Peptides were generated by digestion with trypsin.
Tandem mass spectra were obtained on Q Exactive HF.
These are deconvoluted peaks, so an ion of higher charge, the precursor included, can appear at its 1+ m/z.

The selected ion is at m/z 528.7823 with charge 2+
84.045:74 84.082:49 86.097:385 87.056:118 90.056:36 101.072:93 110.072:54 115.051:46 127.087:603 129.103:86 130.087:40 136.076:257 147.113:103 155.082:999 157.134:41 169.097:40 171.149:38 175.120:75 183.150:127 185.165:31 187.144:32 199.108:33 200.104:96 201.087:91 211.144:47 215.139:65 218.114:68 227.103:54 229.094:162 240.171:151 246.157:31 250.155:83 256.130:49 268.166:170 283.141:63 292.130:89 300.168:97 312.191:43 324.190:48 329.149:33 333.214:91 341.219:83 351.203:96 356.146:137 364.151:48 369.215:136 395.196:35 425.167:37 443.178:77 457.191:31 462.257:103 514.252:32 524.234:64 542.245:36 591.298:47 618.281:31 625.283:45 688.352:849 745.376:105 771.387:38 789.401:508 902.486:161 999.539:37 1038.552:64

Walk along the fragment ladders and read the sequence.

The precursor is at m/z 528.7823, its charge is 2+, and its neutral mass is 1055.550 Da.

y ladder (C-terminus first), start = water + proton (19.018):
y1 147.113: +128.095 = K
y3 333.214: +186.101 = a gap, perhaps S + V
y4 462.257: +129.043 = E
y5 591.298: +129.041 = E
y6 688.352: +97.054 = P
y7 789.401: +101.049 = T
y8 902.486: +113.085 = L/I
y9 999.539: +97.053 = P
MH+ - last y ion: 57.02 = G

b ladder (N-terminus first), start = proton (1.007):
b2 155.082: +154.075 = a gap, perhaps G + P
b3 268.166: +113.084 = L/I
b4 369.215: +101.049 = T

That gives GPLTPEE(186.101 Da)K; these steps do not settle the rest. Read L as L or I.

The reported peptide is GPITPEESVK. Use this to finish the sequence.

186.101: SV, 186.100 by calculation
The whole peptide comes to 1055.550 Da, against 1055.550 measured.

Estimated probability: 99%
Fragment matches: 84.045 immonium E-H2O; 84.082 immonium K-NH3; 86.097 immonium L/I; 127.087 a2; 129.103 y1-H2O; 130.087 y1-NH3; 147.113 y1; 155.082 b2; 183.150 internal PI-CO; 187.144 internal IT-CO; 199.108 internal TP; 211.144 internal PI; 215.139 internal IT; 227.103 internal PE; 240.171 a3; 250.155 b3-H2O; 268.166 b3; 312.191 internal PIT; 333.214 y3; 341.219 a4; 351.203 b4-H2O; 356.146 internal PEE; 369.215 b4; 443.178 internal PEES; 457.191 internal TPEE; 462.257 y4; 542.245 internal PEESV; 591.298 y5; 688.352 y6; 771.387 y7-H2O; 789.401 y7; 902.486 y8; 999.539 y9